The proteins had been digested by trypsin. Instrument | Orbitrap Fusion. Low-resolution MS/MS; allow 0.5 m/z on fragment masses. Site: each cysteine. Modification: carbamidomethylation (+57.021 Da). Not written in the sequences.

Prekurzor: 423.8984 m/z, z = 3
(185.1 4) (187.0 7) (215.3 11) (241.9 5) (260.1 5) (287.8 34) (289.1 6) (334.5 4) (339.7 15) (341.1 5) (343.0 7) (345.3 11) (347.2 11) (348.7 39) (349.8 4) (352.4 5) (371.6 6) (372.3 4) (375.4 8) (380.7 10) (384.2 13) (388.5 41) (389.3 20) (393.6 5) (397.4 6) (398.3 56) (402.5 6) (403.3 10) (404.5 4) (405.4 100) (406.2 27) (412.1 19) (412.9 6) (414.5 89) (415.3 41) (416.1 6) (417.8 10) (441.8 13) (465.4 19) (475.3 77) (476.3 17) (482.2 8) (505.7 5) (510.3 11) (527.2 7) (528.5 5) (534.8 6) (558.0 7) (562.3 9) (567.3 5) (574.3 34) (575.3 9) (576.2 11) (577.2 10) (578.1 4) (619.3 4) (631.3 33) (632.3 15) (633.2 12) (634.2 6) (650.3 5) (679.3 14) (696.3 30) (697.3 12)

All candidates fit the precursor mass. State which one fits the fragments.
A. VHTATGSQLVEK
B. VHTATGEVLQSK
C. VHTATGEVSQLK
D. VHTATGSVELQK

The answer is VHTATGEVSQLK, option C. Looking at matched b and y ions, we get 6 for A, 11 for B, 15 for C and 7 for D.

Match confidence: 99%
Matched peaks:
  260.1 y_2
  287.8 y_5++
  339.7 b_7-H2O++
  348.7 b_7++
  352.4 y_6++
  380.7 y_7++
  389.3 b_8-H2O++
  398.3 b_8++
  441.8 b_9++
  475.3 y_4
  476.3 y_4 isotope
  510.3 b_5
  562.3 b_11++
  567.3 b_6
  574.3 y_5
  575.3 y_5 isotope
  696.3 b_7
  697.3 b_7 isotope